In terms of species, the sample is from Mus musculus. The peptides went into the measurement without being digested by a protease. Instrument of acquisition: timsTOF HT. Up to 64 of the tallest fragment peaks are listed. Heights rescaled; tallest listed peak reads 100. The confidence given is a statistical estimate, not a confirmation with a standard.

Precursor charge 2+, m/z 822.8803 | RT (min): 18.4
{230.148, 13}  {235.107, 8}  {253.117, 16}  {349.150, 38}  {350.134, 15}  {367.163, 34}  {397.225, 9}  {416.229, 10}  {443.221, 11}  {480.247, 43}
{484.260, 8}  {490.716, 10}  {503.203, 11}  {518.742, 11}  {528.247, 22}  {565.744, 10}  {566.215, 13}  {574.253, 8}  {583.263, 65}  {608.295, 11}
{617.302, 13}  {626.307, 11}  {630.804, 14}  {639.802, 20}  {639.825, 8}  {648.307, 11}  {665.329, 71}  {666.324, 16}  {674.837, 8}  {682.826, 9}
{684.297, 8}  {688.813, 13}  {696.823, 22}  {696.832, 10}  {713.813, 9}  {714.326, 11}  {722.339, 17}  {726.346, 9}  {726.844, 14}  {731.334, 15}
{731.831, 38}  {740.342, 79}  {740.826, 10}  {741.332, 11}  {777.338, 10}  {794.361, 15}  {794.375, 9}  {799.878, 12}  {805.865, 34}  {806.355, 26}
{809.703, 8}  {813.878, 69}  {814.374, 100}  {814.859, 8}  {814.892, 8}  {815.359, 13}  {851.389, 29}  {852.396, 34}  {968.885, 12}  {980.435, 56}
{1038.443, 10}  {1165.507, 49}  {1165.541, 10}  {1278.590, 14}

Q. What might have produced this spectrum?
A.
1. GQTKSYGEEGQLNSF (99%)

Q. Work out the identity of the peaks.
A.
253.117 → y2
367.163 → y3
480.247 → y4
608.295 → y5
794.375 → y7
665.329 → b6
722.339 → b7
851.389 → b8
980.435 → b9
490.716 → b9^2
1165.507 → b11
583.263 → b11^2
1278.590 → b12
639.802 → b12^2
696.823 → b13^2
740.342 → b14^2
235.107 → y2-H2O
349.150 → y3-H2O
350.134 → y3-NH3
777.338 → y7-NH3
397.225 → b4-H2O
484.260 → b5-H2O
648.307 → b6-NH3
574.253 → b11-H2O^2
630.804 → b12-H2O^2
731.334 → b14-H2O^2
731.831 → b14-NH3^2
813.878 → parent-H2O^2
814.374 → parent-NH3^2
230.148 → int TK

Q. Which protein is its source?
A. Svs2 protein (Semg1, Q3B802), residues 216 to 230 (other genes whose proteins hold it: 1).

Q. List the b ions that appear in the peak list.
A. b6, b7, b8, b9, b11, b12, b13 and b14.

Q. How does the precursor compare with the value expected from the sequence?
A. Referenced to the computed m/z of 822.8786, the error is +2.0 ppm.